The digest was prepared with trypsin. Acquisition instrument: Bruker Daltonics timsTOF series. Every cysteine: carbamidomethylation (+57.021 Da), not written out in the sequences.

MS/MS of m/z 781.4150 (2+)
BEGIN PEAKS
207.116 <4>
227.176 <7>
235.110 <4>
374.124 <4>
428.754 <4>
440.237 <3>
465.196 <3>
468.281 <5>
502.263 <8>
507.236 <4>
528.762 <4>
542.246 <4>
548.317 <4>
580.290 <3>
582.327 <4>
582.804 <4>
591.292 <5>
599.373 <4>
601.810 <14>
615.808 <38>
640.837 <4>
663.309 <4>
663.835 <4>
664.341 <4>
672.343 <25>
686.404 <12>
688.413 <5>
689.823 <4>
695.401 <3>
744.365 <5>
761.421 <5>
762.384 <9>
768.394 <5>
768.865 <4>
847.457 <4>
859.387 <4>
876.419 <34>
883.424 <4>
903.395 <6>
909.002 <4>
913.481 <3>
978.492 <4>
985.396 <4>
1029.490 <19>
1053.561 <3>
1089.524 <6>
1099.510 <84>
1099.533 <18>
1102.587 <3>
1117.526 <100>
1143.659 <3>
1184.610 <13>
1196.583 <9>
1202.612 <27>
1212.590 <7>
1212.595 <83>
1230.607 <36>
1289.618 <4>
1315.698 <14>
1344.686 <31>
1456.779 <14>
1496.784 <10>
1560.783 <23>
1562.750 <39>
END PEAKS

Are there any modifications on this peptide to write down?
No modification to report.

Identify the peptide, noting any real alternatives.
YAGQDKVNPGSIILS
P(correct): 99%
Close rivals: none

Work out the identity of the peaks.
227.176,internal-II
235.110,b2+
468.281,internal-PGSII
507.236,b10-NH3++
615.808,b12++
663.309,b6+
663.835,b13-NH3++
664.341,b13-NH3++ 13C
672.343,b13++
686.404,y7+
744.365,b7-H2O+
762.384,b7+
859.387,b8-NH3+
876.419,b8+
1089.524,a11+
1099.510,b11-H2O+
1117.526,b11+
1202.612,a12+
1212.595,b12-H2O+
1230.607,b12+
1456.779,b14+

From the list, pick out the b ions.
b2, b6, b7, b8, b11, b12, b13 and b14.